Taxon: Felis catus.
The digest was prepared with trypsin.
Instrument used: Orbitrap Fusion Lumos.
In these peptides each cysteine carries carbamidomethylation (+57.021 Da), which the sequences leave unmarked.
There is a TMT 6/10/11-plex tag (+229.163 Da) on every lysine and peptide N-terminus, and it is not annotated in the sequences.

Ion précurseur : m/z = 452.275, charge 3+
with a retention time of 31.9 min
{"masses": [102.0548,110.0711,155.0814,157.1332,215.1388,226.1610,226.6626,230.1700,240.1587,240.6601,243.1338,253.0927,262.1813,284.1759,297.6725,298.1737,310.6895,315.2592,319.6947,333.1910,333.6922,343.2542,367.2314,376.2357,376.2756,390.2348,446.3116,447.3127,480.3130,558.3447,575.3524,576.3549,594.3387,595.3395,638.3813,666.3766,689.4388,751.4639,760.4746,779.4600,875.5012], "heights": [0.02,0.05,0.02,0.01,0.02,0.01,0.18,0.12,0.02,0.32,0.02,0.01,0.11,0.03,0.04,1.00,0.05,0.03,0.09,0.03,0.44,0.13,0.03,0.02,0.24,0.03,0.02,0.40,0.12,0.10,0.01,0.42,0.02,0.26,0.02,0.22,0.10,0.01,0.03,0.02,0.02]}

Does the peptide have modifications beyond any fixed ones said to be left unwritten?
Nope.

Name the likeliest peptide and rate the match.
- LHDALEAK (prob. 99%)

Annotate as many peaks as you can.
102.0548 = Imm-E; 110.0711 = Imm-H; 215.1388 = internal-LE-28; 230.1700 = intact tag; 240.6601 = b2^2; 243.1338 = internal-LE; 253.0927 = internal-HD; 298.1737 = b3^2; 315.2592 = a1; 333.6922 = b4^2; 343.2542 = b1; 376.2756 = y1; 390.2348 = b5^2; 447.3127 = y2; 480.3130 = b2; 558.3447 = y3-18; 576.3549 = y3; 595.3395 = b3; 638.3813 = a4; 666.3766 = b4; 689.4388 = y4; 751.4639 = a5; 760.4746 = y5; 779.4600 = b5; 875.5012 = y6

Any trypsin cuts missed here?
Missed cleavages: none.

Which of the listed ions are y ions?
y1, y2, y3, y4, y5 and y6.